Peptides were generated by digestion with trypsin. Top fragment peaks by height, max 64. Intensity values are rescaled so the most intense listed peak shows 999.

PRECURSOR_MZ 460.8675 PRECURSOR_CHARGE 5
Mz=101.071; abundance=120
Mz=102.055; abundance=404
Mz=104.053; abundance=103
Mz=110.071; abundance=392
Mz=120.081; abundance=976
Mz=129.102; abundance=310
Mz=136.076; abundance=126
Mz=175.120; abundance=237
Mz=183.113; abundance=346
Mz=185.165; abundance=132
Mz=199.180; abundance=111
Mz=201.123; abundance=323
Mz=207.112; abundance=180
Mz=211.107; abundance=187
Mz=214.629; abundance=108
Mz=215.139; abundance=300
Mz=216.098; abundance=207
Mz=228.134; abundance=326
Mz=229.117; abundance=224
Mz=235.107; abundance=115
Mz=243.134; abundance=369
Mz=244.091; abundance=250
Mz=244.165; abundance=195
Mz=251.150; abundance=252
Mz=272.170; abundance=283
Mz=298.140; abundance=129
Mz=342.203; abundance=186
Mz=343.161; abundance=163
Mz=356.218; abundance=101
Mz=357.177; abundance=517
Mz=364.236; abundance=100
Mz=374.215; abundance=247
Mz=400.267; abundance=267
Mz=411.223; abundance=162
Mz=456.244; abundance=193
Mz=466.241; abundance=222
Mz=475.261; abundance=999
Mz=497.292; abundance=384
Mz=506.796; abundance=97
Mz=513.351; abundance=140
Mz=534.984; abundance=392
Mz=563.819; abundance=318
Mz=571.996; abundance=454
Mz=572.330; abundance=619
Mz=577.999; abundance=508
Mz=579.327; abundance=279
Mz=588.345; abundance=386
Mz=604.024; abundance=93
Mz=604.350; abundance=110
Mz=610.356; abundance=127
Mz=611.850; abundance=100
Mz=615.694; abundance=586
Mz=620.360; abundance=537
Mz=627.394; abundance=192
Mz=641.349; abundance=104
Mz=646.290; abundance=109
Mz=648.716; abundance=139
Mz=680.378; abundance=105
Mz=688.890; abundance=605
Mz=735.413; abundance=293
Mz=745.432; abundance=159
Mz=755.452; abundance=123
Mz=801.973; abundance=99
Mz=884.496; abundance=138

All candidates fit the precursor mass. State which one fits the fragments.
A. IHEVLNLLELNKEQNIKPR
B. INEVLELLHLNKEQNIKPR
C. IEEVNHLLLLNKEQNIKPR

B
Matched ions (b and y): 11 for A, 21 for B and 11 for C.

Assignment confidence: firm
Ion assignments:
imm(Q): 101.071
imm(E): 102.055
imm(H): 110.071
y1: 175.120
int(EV-CO): 201.123
b2-NH3: 211.107
int(LE-CO): 215.139
int(NE-CO): 216.098
b2: 228.134
int(EV): 229.117
int(LE): 243.134
int(NE): 244.091
int(LH): 251.150
y2: 272.170
int(EVL): 342.203
int(NEV): 343.161
int(LEL): 356.218
b3: 357.177
int(LLH): 364.236
y3: 400.267
b4: 456.244
y12+++: 497.292
y8++: 506.796
y4: 513.351
y13+++: 534.984
y9++: 563.819
y14+++: 577.999
b10-NH3++: 579.327
y10-NH3++: 611.850
y15+++: 615.694
y10++: 620.360
y5: 627.394
y16+++: 648.716
y11-NH3++: 680.378
y11++: 688.890
y12++: 745.432
y6: 755.452
y13++: 801.973
y7: 884.496